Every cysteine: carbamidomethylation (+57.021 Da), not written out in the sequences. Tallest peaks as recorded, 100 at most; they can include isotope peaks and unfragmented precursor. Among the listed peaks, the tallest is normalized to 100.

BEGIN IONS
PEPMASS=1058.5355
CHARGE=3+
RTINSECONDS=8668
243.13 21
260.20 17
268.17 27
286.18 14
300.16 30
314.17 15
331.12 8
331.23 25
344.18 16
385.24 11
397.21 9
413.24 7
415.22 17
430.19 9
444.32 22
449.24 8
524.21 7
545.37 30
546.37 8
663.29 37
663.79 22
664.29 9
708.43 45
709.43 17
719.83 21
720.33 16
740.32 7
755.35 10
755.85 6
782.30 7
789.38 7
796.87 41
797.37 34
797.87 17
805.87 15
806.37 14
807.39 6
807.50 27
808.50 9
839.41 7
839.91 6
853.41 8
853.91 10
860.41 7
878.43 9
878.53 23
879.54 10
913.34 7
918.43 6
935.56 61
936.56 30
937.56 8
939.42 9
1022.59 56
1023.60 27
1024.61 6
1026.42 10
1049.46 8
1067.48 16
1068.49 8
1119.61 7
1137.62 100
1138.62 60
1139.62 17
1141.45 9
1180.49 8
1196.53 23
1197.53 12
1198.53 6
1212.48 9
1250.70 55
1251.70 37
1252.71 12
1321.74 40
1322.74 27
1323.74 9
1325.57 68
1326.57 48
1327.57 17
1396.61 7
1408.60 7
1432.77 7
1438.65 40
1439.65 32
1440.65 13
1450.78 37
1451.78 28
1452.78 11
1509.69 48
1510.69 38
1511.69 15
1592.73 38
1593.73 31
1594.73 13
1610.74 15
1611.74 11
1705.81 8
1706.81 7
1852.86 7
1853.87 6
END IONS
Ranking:
1) LADLMEEHQEELATIEAIDSGAVYTLALK | confident, 99%
Modifications: none
Calculated monoisotopic mass: 3172.5850 Da
Share of listed intensity explained: 93%
Backbone bonds with an ion: 22 of 28
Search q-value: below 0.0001
Protein: formyltetrahydrofolate dehydrogenase (aldh1l1, A0A8C4HCS5)
Residues: 531-559
Species: Dicentrarchus labrax
Measured neutral mass: 3172.585 Da
Order not shown by the fragments: L1-D3, M5-H8, L28-K29
Explained peaks: 243.13 int. EL, 260.20 y2, 268.17 int. LAT-H2O, 286.18 int. LAT, 300.16 b3, 314.17 int. ELA, 331.12 int. DSGA, 331.23 y3, 344.18 int. TIE, 385.24 a4, 413.24 b4, 415.22 int. ELAT, 444.32 y4, 449.24 int. YTLA, 524.21 int. EEHQ, 545.37 y5, 546.37 y5 iso1, 663.29 b11^2, 663.79 b11^2 iso1, 664.29 b11^2 iso2, 708.43 y6, 709.43 y6 iso1, 719.83 b12^2, 720.33 b12^2 iso1, 755.35 b13^2, 755.85 b13^2 iso1, 796.87 b14-H2O^2, 797.37 b14-H2O^2 iso1, 797.87 b14-H2O^2 iso2, 805.87 b14^2, 806.37 b14^2 iso1, 807.50 y7, 808.50 y7 iso1, 853.41 b15-H2O^2, 853.91 b15-H2O^2 iso1, 878.53 y8, 879.54 y8 iso1, 935.56 y9, 936.56 y9 iso1, 937.56 y9 iso2, 939.42 b8, 1022.59 y10, 1023.60 y10 iso1, 1024.61 y10 iso2, 1067.48 b9, 1068.49 b9 iso1, 1119.61 y11-H2O, 1137.62 y11, 1138.62 y11 iso1, 1139.62 y11 iso2, 1196.53 b10, 1197.53 b10 iso1, 1198.53 b10 iso2, 1250.70 y12, 1251.70 y12 iso1, 1252.71 y12 iso2, 1321.74 y13, 1322.74 y13 iso1, 1323.74 y13 iso2, 1325.57 b11, 1326.57 b11 iso1, 1327.57 b11 iso2, 1432.77 y14-H2O, 1438.65 b12, 1439.65 b12 iso1, 1440.65 b12 iso2, 1450.78 y14, 1451.78 y14 iso1, 1452.78 y14 iso2, 1509.69 b13, 1510.69 b13 iso1, 1511.69 b13 iso2, 1592.73 b14-H2O, 1593.73 b14-H2O iso1, 1594.73 b14-H2O iso2, 1610.74 b14, 1611.74 b14 iso1, 1705.81 b15-H2O, 1706.81 b15-H2O iso1, 1852.86 b16, 1853.87 b16 iso1

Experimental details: The sample analysed here came from Dicentrarchus labrax. Sample details: material: liver; time: 85 days of feeding. The digesting enzyme was trypsin. The spectra were recorded on Q Exactive.